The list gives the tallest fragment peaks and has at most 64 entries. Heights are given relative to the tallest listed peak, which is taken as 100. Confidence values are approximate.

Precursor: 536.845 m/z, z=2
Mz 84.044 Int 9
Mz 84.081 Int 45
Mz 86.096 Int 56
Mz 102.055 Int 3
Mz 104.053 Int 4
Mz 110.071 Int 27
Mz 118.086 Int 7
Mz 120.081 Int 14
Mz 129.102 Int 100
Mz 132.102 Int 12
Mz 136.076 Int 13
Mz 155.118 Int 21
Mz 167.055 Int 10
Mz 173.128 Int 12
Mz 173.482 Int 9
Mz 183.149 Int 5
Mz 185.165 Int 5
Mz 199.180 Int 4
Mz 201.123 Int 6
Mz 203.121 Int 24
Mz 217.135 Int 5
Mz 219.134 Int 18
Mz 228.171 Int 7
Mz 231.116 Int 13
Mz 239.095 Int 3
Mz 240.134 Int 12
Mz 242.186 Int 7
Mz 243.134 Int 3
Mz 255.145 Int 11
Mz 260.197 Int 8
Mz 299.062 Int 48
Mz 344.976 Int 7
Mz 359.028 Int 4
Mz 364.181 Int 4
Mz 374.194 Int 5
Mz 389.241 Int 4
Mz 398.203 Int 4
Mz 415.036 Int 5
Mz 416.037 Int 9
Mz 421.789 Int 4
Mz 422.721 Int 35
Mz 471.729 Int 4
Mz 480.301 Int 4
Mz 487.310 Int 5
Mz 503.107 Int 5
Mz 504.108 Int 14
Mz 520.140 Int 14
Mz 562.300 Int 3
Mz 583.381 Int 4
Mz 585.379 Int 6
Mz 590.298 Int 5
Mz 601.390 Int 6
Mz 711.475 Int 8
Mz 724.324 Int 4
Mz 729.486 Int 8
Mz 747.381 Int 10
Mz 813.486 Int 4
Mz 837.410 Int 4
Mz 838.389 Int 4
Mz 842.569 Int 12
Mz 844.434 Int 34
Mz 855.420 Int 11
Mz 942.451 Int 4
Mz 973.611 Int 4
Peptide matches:
- VMLKLVEKL [confident, 99%]
Monoisotopic mass: 1071.6726 Da; Matched intensity: 32%; Backbone bonds with an ion: 8 of 8; Protein's organism: Homo sapiens; Measured neutral mass: 1071.675 Da
Ions assigned:
132.102  y1
260.197  y2
389.241  y3
601.390  y5
729.486  y6
842.569  y7
421.789  y7++
973.611  y8
487.310  y8++
231.116  b2
585.379  b5
813.486  b7
242.186  y2-H2O
583.381  y5-H2O
711.475  y6-H2O
203.121  a2
84.044  imm. E-H2O
84.081  imm. K-NH3
86.096  imm. L/I
102.055  imm. E
104.053  imm. M

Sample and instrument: Biological source: Homo sapiens. Sample details: run type: fraction series; strain: SK-N-MC expressing HLA-A*02:01; material: cells; health: Ewing sarcoma; treatment: interferon gamma; dose: 100 IU/mL; time: 24 h; extract: HLA class I peptides (bb7.2 immunoprecipitation); fraction: 6. Peptides analyzed as is, no protease digest. Acquisition: HCD on Orbitrap Fusion.